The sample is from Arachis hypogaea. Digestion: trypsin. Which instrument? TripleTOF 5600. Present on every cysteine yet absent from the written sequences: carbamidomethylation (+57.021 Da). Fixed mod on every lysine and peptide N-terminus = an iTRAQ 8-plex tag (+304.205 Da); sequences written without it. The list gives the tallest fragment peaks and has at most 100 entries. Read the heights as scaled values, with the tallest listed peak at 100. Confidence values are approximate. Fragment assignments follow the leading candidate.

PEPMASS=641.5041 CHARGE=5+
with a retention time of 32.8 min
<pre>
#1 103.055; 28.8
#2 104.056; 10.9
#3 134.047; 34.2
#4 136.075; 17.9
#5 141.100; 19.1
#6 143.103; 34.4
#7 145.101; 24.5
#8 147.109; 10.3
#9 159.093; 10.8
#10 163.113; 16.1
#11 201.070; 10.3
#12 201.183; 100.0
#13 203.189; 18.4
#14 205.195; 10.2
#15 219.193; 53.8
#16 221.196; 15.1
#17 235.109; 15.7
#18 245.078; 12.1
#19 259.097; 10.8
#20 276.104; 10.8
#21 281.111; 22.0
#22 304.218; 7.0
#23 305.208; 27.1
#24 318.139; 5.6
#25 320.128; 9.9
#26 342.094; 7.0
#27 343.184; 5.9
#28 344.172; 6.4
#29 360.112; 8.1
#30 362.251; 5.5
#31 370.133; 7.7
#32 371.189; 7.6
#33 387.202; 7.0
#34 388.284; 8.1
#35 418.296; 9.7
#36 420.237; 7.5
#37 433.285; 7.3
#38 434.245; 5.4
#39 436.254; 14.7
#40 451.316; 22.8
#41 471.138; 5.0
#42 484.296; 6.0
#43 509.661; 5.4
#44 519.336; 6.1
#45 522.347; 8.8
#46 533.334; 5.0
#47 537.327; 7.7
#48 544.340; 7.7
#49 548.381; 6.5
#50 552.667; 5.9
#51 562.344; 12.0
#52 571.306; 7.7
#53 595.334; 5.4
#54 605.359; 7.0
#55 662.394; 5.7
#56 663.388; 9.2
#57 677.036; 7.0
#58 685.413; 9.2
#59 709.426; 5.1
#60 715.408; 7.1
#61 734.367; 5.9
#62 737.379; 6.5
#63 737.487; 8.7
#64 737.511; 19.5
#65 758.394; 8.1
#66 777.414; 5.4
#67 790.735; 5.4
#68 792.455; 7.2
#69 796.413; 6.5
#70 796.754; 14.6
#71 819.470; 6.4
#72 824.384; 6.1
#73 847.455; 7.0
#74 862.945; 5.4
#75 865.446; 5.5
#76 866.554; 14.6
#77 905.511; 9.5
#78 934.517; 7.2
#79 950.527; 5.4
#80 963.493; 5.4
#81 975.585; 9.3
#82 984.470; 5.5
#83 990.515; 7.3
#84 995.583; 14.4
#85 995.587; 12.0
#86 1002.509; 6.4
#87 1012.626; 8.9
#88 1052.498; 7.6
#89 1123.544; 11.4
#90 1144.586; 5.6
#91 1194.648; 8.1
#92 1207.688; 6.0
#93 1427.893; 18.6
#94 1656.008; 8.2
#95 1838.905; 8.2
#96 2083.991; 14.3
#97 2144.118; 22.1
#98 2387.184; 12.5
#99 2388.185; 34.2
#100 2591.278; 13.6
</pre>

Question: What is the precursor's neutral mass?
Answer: 3202.484 Da, obtained as 5 × (m/z − 1.00728).

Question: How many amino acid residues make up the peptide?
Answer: A total of 19 residues.

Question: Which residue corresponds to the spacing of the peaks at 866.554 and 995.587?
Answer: Difference 129.033, in line with glutamate (E) (residue mass 129.043).

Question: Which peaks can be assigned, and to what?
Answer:
134.047: y1 +D
281.111: y2 +F
737.511: b1 +K
866.554: b2 +E
995.587: b3 +E
1427.893: b4 +K
509.661: b5+++ +V
1656.008: b6 +E
552.667: b6+++
677.036: b9+++ +EED
2144.118: b10 +D
758.394: b11+++ +E
2388.185: b12 +D
796.754: b12+++
305.208: tag ion

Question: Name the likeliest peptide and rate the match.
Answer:
1. KEEKVEEEDDEDFGMSLFD - 99%